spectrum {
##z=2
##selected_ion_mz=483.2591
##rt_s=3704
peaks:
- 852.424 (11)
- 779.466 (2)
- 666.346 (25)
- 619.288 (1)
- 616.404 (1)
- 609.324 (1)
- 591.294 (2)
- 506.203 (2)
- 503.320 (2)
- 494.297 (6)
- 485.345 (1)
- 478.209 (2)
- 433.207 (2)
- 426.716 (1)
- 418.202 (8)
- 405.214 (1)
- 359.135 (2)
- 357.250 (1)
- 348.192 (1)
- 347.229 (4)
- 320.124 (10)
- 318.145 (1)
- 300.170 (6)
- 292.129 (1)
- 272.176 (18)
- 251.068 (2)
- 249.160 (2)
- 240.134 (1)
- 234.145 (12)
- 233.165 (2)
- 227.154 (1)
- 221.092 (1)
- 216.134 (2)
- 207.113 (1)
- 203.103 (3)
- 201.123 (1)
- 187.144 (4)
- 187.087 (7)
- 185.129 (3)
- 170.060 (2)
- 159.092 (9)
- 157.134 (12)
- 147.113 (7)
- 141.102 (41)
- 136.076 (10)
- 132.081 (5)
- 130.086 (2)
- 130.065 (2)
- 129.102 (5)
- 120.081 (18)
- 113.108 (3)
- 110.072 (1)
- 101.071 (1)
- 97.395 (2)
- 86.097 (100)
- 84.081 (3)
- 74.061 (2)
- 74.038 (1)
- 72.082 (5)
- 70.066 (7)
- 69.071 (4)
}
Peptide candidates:
1. IWGDFISK, probability 99%
Modified residues: none
Calculated mass: 964.5018 Da
Precursor error: +1.9 ppm
Explained intensity: 65%
Protein match: Glutathione-dependent dehydroascorbate reductase (PLOB_00004628, A0ABN8N6P2)
Residues the ladder does not order: none
Assigned peaks: 147.11 y1+ | 234.15 y2+ | 347.23 y3+ | 494.30 y4+ | 609.32 y5+ | 666.35 y6+ | 852.42 y7+ | 426.72 y7++ | 300.17 b2+ | 619.29 b5+ | 129.10 y1-H2O+ | 130.09 y1-NH3+ | 216.13 y2-H2O+ | 418.20 y7-NH3++ | 272.18 a2+ | 591.29 a5+ | 201.12 IS internal | 320.12 GDF internal | 348.19 FIS internal | 359.14 WGD internal | 433.21 GDFI internal | 506.20 WGDF internal | 84.08 imm. K-NH3 | 86.10 imm. L/I | 120.08 imm. F | 159.09 imm. W

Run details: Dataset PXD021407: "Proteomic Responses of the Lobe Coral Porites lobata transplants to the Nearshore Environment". Organism(s): Porites lobata. The sample: material: coral fragment; extract: host S9 post-mitochondrial protein fraction, tryptic digest. The enzyme used for digestion was trypsin. Setup: Q Exactive, HCD.